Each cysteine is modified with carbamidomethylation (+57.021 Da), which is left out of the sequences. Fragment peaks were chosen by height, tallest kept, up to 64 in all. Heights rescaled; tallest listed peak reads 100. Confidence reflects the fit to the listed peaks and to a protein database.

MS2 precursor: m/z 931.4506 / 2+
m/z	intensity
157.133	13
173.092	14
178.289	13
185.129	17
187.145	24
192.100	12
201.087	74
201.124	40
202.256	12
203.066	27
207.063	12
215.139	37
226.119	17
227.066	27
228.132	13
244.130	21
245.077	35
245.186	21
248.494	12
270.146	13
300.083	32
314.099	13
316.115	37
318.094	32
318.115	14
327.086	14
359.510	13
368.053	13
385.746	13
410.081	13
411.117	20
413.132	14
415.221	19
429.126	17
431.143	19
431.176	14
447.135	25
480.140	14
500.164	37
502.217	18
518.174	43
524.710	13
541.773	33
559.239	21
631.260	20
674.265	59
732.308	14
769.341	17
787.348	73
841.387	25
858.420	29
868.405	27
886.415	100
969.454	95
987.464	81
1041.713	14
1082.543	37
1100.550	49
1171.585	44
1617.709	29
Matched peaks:
mz,ion
245.186,y(2) +LL
244.130,b(2) +KD
502.217,b(4) +EE
559.239,b(5) +G
674.265,b(6) +D
787.348,b(7) +L
886.415,b(8) +V
987.464,b(9) +T
1100.550,b(10) +L
1171.585,b(11) +A
1617.709,b(15)
226.119,b(2)-H2O
769.341,b(7)-H2O
868.405,b(8)-H2O
969.454,b(9)-H2O
1082.543,b(10)-H2O
541.773,b(10)-H2O 2+
858.420,a(8)
157.133,internal LA-CO
173.092,internal AE-CO
185.129,internal LA
187.145,internal TL-CO
201.087,internal AE
201.124,internal VT
203.066,internal DS
215.139,internal TL
227.066,internal DE-H2O
245.077,internal DE
300.083,internal DSD-H2O
316.115,internal EEG
318.094,internal DSD
415.221,internal TLAE
431.143,internal DEEG
431.176,internal DSDL
447.135,internal EDSD
ID: KDEEGDLVTLAEDSDLL
Chance of being right: 99%
Modified residues: none
Matched intensity: 75%
Protein match: Protein tfg-1 (tfg-1, Q9U1W1)
Protein positions: 58-74

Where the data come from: Sampled organism(s): Caenorhabditis elegans. The proteins were cleaved with chymotrypsin.